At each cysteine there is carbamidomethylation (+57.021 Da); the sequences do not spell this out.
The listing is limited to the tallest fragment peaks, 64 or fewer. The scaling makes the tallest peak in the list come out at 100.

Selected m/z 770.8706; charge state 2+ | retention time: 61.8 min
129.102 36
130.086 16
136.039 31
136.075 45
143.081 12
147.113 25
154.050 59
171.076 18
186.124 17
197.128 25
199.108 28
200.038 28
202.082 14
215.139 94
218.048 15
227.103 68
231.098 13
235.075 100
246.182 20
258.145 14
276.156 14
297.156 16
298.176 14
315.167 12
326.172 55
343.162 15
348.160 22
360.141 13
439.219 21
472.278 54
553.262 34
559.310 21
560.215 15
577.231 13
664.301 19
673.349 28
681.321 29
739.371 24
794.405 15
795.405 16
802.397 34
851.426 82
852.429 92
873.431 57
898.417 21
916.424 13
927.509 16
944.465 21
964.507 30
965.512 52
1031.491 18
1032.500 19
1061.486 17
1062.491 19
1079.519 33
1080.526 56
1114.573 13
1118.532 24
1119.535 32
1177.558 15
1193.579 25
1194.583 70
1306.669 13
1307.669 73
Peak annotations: b2 235.08, y7 851.43, Y immonium 136.08, y1-H2O 129.10, y4 553.26, y8 964.51, y5 681.32, y1 147.11, y10 1193.58, b3 348.16, y3 439.22, y5-NH3 664.30, b2-CH4SO 171.08, y1-NH3 130.09, y6 794.41, int(LNN[Deamidated]) 343.16, y2-H2O 258.15, y2 276.16, b5 577.23, y11 1306.67
Leading candidate: SM[Oxidation]LNN[Deamidated]LGLQNYEK
Reliability: uncertain
Other possibilities: SM[Oxidation]LN[Deamidated]NLGLQNYEK - uncertain
The doubt is over which residue is modified.
Source protein: SAM domain-containing protein (KIW84_052208, A0A9D4WM32)
Position in protein: 204-216
Precursor neutral mass: 1539.727 Da

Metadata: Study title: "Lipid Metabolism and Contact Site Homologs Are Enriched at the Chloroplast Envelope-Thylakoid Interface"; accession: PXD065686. The biological source of the sample is Lathyrus oleraceus. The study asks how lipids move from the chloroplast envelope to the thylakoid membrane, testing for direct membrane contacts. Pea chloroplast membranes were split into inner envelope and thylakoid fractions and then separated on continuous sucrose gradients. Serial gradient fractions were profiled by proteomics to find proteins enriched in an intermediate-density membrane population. Conditions of this sample: material: chloroplast membrane fraction; extract: sucrose gradient membrane fraction, in-gel tryptic digest. Protein cleavage by trypsin. MS instrument: Orbitrap Eclipse.